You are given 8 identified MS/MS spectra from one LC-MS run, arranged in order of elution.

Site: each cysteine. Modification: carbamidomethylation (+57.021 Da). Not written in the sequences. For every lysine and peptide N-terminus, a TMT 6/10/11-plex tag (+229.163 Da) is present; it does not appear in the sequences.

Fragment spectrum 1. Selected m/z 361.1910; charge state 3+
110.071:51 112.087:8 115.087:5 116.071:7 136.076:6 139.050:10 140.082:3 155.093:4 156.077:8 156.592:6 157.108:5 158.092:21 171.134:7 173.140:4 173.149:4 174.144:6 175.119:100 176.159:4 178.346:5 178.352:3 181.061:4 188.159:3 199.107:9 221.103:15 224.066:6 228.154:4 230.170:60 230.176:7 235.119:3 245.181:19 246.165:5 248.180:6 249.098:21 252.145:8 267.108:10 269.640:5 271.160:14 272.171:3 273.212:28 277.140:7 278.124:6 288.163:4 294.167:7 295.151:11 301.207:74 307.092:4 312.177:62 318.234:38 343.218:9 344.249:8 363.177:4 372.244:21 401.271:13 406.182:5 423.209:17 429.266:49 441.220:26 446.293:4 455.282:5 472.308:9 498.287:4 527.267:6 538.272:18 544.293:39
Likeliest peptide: AQDPEHR
Estimated confidence: 98%
Monoisotopic mass: 1080.5515 Da | Protein: Ceramide transfer protein (Cert1, Q9EQG9)
Peak identities: 175.119: y1; 312.177: y2; 156.592: y2^2; 441.220: y3; 538.272: y4; 269.640: y4^2; 301.207: b1; 429.266: b2; 544.293: b3; 157.108: y1-H2O; 158.092: y1-NH3; 294.167: y2-H2O; 295.151: y2-NH3; 423.209: y3-H2O; 527.267: b3-NH3; 273.212: a1; 401.271: a2; 249.098: internal EH-H2O; 267.108: internal EH; 110.071: H immonium; 112.087: R-NH3 immonium; 230.170: intact tag

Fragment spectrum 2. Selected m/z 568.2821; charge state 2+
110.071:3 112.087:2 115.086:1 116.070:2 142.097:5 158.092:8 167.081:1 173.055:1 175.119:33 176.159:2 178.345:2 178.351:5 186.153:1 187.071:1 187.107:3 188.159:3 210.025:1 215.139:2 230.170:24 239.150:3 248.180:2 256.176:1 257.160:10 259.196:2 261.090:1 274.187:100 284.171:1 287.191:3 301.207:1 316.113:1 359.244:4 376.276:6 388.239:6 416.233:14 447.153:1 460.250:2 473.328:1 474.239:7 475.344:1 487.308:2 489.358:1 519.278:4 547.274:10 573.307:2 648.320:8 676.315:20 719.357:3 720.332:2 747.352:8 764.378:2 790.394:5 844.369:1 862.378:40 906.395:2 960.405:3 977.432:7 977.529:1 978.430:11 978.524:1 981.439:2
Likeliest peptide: GEMEADVR
Estimated confidence: 99%
Monoisotopic mass: 1134.5542 Da | Protein: MAGUK p55 subfamily member 2 (MPP2, Q14168)
Peak identities: 175.119: y1; 274.187: y2; 460.250: y4; 720.332: y6; 287.191: b1; 416.233: b2; 547.274: b3; 676.315: b4; 747.352: b5; 862.378: b6; 158.092: y1-NH3; 256.176: y2-H2O; 257.160: y2-NH3; 844.369: b6-H2O; 259.196: a1; 388.239: a2; 519.278: a3; 648.320: a4; 719.357: a5; 187.071: internal AD; 261.090: internal EM; 316.113: internal EAD; 447.153: internal MEAD; 112.087: R-NH3 immonium; 230.170: intact tag

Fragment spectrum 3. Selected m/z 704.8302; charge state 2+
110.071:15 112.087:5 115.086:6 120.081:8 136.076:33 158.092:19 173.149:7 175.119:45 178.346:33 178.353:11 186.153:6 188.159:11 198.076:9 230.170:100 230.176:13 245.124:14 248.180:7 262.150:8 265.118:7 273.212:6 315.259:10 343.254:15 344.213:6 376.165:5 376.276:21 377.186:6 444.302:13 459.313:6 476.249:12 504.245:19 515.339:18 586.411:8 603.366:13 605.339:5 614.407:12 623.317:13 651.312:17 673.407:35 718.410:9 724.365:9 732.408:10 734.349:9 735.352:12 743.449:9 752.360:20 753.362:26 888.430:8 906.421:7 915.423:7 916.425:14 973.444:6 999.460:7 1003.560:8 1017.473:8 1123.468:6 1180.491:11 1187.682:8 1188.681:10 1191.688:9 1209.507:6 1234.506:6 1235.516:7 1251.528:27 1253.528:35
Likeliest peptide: GGCFTYTMSR
Estimated confidence: 99%
Monoisotopic mass: 1407.6478 Da | Protein: Antigen peptide transporter 2 (TAP2, Q03519)
Peak identities: 175.119: y1; 262.150: y2; 344.213: b2; 504.245: b3; 651.312: b4; 752.360: b5; 915.423: b6; 158.092: y1-NH3; 245.124: y2-NH3; 376.165: y3-NH3; 734.349: b5-H2O; 476.249: a3; 623.317: a4; 724.365: a5; 112.087: R-NH3 immonium; 120.081: F immonium; 136.076: Y immonium; 230.170: intact tag

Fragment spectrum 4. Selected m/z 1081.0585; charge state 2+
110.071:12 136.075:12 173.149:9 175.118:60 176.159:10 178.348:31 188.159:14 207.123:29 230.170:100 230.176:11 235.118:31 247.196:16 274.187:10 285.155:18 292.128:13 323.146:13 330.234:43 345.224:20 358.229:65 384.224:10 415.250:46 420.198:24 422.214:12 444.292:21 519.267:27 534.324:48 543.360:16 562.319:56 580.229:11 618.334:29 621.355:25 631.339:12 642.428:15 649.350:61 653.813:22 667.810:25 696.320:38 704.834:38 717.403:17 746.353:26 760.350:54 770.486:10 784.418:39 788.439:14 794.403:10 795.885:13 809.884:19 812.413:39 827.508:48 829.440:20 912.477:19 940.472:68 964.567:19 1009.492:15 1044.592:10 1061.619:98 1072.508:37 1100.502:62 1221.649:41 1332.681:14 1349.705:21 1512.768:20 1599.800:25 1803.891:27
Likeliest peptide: QGFSYQCPHGQVVVAVR
Estimated confidence: 99%
Monoisotopic mass: 2160.1101 Da | Protein: Dermatopontin (Dpt, Q9QZZ6)
Peak identities: 175.118: y1; 274.187: y2; 345.224: y3; 444.292: y4; 543.360: y5; 642.428: y6; 770.486: y7; 827.508: y8; 964.567: y9; 1061.619: y10; 1221.649: y11; 1349.705: y12; 1512.768: y13; 1599.800: y14; 1803.891: y16; 358.229: b1; 415.250: b2; 562.319: b3; 649.350: b4; 812.413: b5; 940.472: b6; 1100.502: b7; 667.810: b9^2; 696.320: b10^2; 760.350: b11^2; 809.884: b12^2; 1044.592: y10-NH3; 1332.681: y12-NH3; 631.339: b4-H2O; 794.403: b5-H2O; 330.234: a1; 534.324: a3; 621.355: a4; 784.418: a5; 912.477: a6; 1072.508: a7; 207.123: internal PH-CO; 235.118: internal PH; 285.155: internal GQV; 292.128: internal YQ; 323.146: internal HGQ; 384.224: internal GQVV; 420.198: internal PHGQ; 422.214: internal HGQV; 519.267: internal PHGQV; 618.334: internal PHGQVV; 110.071: H immonium; 136.075: Y immonium; 230.170: intact tag

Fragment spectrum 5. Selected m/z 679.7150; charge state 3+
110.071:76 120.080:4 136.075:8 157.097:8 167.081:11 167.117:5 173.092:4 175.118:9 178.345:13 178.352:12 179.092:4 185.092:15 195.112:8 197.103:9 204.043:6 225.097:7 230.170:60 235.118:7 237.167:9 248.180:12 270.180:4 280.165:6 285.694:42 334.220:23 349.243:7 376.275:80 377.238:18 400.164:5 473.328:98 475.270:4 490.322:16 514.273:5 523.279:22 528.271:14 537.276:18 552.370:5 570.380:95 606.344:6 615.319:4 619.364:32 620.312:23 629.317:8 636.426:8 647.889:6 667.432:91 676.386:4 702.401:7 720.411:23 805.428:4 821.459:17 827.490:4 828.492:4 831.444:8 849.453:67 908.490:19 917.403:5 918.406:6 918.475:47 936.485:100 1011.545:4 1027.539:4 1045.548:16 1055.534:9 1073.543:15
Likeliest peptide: FLETESHPSIPPPK
Estimated confidence: 99%
Monoisotopic mass: 2036.1348 Da | Protein: Thyroid receptor-interacting protein 11 (TRIP11, Q15643)
Peak identities: 376.275: y1; 473.328: y2; 237.167: y2^2; 570.380: y3; 285.694: y3^2; 667.432: y4; 334.220: y4^2; 377.238: b1; 490.322: b2; 619.364: b3; 720.411: b4; 849.453: b5; 936.485: b6; 1073.543: b7; 537.276: b7^2; 629.317: b9^2; 831.444: b13^2; 552.370: y3-H2O; 702.401: b4-H2O; 918.475: b6-H2O; 1055.534: b7-H2O; 528.271: b7-H2O^2; 620.312: b9-H2O^2; 349.243: a1; 821.459: a5; 908.490: a6; 1045.548: a7; 157.097: internal PS-CO; 167.081: internal PS-H2O; 167.117: internal PP-CO; 185.092: internal PS; 195.112: internal PP; 197.103: internal SH-CO; 225.097: internal SH; 235.118: internal HP; 110.071: H immonium; 120.080: F immonium; 230.170: intact tag

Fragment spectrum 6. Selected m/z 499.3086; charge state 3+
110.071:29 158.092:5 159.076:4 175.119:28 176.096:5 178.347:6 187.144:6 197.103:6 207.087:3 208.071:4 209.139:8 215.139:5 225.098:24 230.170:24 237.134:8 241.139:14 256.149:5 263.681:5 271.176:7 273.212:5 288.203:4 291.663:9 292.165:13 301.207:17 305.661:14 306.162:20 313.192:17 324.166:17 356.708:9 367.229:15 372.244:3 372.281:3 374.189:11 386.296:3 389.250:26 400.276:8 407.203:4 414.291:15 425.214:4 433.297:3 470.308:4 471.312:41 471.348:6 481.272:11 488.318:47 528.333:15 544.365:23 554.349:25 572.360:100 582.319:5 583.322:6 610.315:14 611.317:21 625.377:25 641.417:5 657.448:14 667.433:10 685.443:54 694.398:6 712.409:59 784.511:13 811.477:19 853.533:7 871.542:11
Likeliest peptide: ALGTLVSHVTLR
Estimated confidence: 99%
Monoisotopic mass: 1494.9085 Da | Protein: Stalled ribosome sensor GCN1 (GCN1, Q92616)
Peak identities: 175.119: y1; 288.203: y2; 389.250: y3; 488.318: y4; 625.377: y5; 313.192: y5^2; 712.409: y6; 356.708: y6^2; 811.477: y7; 301.207: b1; 414.291: b2; 471.312: b3; 572.360: b4; 685.443: b5; 784.511: b6; 871.542: b7; 158.092: y1-NH3; 271.176: y2-NH3; 470.308: y4-H2O; 694.398: y6-H2O; 667.433: b5-H2O; 853.533: b7-H2O; 273.212: a1; 386.296: a2; 544.365: a4; 657.448: a5; 159.076: internal GT; 187.144: internal TL-CO; 197.103: internal SH-CO; 207.087: internal SH-H2O; 209.139: internal HV-CO; 215.139: internal TL; 225.098: internal SH; 237.134: internal HV; 324.166: internal VSH; 425.214: internal SHVT; 110.071: H immonium; 230.170: intact tag

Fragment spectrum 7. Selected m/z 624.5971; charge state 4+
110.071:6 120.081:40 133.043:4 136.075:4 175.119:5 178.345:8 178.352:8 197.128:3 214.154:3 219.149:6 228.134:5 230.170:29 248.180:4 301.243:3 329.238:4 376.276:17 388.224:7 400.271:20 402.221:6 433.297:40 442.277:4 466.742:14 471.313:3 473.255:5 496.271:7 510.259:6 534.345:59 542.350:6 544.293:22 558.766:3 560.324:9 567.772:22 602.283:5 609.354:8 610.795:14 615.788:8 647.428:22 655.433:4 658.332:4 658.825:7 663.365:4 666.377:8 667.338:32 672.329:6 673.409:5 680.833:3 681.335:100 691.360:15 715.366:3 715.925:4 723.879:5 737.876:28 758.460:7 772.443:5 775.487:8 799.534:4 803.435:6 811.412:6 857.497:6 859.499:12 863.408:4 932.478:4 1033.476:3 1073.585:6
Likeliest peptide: EHLGHESDNLLFVQITGK
Estimated confidence: 99%
Monoisotopic mass: 2494.3586 Da | Protein: Anamorsin (CIAPIN1, Q6FI81)
Peak identities: 376.276: y1; 433.297: y2; 534.345: y3; 647.428: y4; 775.487: y5; 496.271: b2; 609.354: b3; 666.377: b4; 803.435: b5; 402.221: b5^2; 932.478: b6; 466.742: b6^2; 510.259: b7^2; 567.772: b8^2; 681.335: b10^2; 737.876: b11^2; 811.412: b12^2; 758.460: y5-NH3; 558.766: b8-H2O^2; 615.788: b9-H2O^2; 672.329: b10-H2O^2; 228.134: internal NL; 110.071: H immonium; 120.081: F immonium; 230.170: intact tag

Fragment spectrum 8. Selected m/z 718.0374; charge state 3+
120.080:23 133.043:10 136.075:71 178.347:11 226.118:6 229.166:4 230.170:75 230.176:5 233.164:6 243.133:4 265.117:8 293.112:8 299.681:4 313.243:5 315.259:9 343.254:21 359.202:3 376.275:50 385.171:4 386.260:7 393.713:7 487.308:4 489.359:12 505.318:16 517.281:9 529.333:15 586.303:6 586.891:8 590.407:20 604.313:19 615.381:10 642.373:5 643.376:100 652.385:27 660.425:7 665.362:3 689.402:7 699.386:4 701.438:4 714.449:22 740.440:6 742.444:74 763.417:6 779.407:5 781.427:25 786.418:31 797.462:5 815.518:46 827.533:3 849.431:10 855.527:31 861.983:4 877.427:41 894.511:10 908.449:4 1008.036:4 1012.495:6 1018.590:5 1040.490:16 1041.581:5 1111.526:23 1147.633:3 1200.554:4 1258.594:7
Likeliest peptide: TGESLCYAFIEFEK
Estimated confidence: 99%
Monoisotopic mass: 2151.0964 Da
Peak identities: 376.275: y1; 505.318: y2; 652.385: y3; 781.427: y4; 894.511: y5; 1041.581: y6; 517.281: b3; 604.313: b4; 877.427: b6; 1040.490: b7; 1111.526: b8; 1258.594: b9; 487.308: y2-H2O; 763.417: y4-H2O; 586.303: b4-H2O; 699.386: b5-H2O; 849.431: a6; 1012.495: a7; 120.080: F immonium; 133.043: C(cam) immonium; 136.075: Y immonium; 230.170: intact tag

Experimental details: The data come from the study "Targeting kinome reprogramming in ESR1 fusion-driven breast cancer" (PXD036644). Species listed for the study: Homo sapiens and Mus musculus. The study profiles proteome, phosphoproteome and enriched kinome of estrogen receptor-positive breast cancer patient-derived xenograft tumors, including ESR1 fusion-driven models, to find kinase reprogramming that could be targeted. Tumors were compared in multiplexed TMT experiments with deep fractionation and by targeted kinobead assays. Recorded for this sample: material: patient-derived xenograft tumor; clinical group: ER-positive breast cancer; fraction: 04. Peptides were produced with trypsin as the protease. Run on LTQ Orbitrap, fragmented with HCD.